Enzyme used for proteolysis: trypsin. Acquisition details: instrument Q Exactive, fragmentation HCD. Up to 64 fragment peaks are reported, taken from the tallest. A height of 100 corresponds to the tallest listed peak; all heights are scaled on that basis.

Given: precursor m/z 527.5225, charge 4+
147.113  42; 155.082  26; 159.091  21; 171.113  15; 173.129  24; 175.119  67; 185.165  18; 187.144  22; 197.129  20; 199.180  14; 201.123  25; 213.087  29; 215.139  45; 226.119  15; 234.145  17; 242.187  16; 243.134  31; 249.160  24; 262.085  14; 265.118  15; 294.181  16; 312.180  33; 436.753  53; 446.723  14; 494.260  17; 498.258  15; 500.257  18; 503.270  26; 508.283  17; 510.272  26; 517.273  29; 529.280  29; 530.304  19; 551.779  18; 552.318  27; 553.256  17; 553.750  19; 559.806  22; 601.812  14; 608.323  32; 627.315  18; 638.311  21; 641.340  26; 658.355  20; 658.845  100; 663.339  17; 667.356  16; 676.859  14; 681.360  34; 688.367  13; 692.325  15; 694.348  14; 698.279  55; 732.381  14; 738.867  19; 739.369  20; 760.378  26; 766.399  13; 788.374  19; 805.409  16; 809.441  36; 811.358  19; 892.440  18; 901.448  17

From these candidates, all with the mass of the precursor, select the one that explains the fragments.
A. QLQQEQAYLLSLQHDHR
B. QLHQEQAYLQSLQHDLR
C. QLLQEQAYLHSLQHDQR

Result: A, QLQQEQAYLLSLQHDHR.

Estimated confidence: 0.99
Explained peaks: 175.119 y1, 312.180 y2, 692.325 y5, 805.409 y6, 892.440 y7, 446.723 y7++, 503.270 y8++, 559.806 y9++, 641.340 y10++, 676.859 y11++, 494.260 y12+++, 627.315 b5, 788.374 y6-NH3, 732.381 y12-NH3++